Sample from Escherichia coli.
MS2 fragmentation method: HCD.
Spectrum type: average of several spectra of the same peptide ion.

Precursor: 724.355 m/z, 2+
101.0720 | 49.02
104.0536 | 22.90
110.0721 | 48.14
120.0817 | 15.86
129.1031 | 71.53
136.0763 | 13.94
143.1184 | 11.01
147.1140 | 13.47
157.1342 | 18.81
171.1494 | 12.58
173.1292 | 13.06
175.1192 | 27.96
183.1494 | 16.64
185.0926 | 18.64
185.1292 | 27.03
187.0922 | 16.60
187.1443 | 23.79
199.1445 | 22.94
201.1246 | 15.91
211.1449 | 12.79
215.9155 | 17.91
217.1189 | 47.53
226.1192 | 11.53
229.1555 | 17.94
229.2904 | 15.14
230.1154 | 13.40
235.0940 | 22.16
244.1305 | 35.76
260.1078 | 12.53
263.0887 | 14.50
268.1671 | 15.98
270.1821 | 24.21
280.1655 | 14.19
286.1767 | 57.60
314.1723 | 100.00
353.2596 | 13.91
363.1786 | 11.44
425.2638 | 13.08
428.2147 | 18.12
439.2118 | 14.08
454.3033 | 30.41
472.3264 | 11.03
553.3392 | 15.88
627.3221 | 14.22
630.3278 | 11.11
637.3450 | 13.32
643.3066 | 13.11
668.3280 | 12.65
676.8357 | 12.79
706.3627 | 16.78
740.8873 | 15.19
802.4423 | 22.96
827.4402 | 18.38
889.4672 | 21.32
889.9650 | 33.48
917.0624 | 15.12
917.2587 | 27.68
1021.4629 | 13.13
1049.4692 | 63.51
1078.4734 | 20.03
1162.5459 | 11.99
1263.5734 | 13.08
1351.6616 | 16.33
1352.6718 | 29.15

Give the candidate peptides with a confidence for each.
ALTIC[Cysteinyl]TVSDHIR - near certain

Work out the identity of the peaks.
110.0721 immonium H, 157.1342 a2, 175.1192 y1, 185.1292 b2, 268.1671 b3-H2O, 286.1767 b3, 425.2638 y3, 627.3221 y5, 827.4402 y7, 1162.5459 y9, 1263.5734 y10

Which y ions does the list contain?
y1, y3, y5, y7, y9 and y10.